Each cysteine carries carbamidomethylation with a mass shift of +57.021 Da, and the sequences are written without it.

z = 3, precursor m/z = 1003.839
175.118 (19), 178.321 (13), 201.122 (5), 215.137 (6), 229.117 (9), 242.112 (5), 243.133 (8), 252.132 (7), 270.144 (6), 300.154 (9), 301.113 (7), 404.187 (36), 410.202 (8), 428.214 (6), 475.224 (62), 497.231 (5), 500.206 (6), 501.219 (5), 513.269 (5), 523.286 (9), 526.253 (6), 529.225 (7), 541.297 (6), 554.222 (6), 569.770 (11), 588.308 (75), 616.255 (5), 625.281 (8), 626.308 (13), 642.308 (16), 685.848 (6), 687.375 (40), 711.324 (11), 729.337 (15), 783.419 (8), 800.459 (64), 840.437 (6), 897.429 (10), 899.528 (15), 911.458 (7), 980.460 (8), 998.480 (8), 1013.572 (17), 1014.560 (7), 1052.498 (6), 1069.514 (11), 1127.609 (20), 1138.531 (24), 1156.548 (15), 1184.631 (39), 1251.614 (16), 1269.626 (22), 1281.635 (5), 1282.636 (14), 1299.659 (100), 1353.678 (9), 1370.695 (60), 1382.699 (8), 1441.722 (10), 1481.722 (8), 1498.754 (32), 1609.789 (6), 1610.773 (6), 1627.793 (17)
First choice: IDIGNESPATASLIEGAAN(+0.98)GNNVLVIAGGDR (99%)
Monoisotopic mass: 3008.5051 Da; Bond coverage: 24 of 30; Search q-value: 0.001; Protein match: S-layer protein (TIGR01564 family) (MMP0569, Q6LZQ5); Observed mass: 3008.495 Da; Order not shown by the fragments: I1-D2, I3-N5, P8-A9, G28-D30
Matched peaks:
175.118 19 y1
178.321 13 ?
201.122 5 a2
215.137 6 int IE-CO
229.117 9 b2
242.112 5 ?
243.133 8 int IE
252.132 7 int PAT-H2O
270.144 6 int PAT
300.154 9 int IEG
301.113 7 int GNE
404.187 36 y4
410.202 8 ?
428.214 6 int PATAS
475.224 62 y5
497.231 5 ?
500.206 6 ?
501.219 5 ?
513.269 5 b5
523.286 9 ?
526.253 6 ?
529.225 7 ?
541.297 6 int PATASL
554.222 6 ?
569.770 11 ?
588.308 75 y6
616.255 5 ?
625.281 8 b6-NH3
626.308 13 ?
642.308 16 b6
685.848 6 y14 2+
687.375 40 y7
711.324 11 b7-H2O
729.337 15 b7
783.419 8 ?
800.459 64 y8
840.437 6 ?
897.429 10 b9
899.528 15 y9
911.458 7 ?
980.460 8 b10-H2O
998.480 8 b10
1013.572 17 y10
1014.560 7 ?
1052.498 6 ?
1069.514 11 b11
1127.609 20 y11
1138.531 24 b12-H2O
1156.548 15 b12
1184.631 39 y12
1251.614 16 b13-H2O
1269.626 22 b13
1281.635 5 ?
1282.636 14 y13-NH3
1299.659 100 y13
1353.678 9 y14-NH3
1370.695 60 y14
1382.699 8 b14
1441.722 10 y15
1481.722 8 y16-NH3
1498.754 32 y16
1609.789 6 y17-H2O
1610.773 6 y17-NH3
1627.793 17 y17

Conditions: The sample comes from Methanococcus maripaludis. The study identifies proteins that interact with the nickel metallochaperones HypA and HypB in the methanogen Methanococcus maripaludis. Strep-tagged HypA or HypB was overexpressed in M. maripaludis and affinity purified, and co-purifying proteins were identified by LC-MS/MS. Experimental condition: material: Strep-Tactin affinity-purified protein complexes. The proteins had been digested by trypsin. Measurements were performed with Orbitrap Fusion Lumos as the instrument.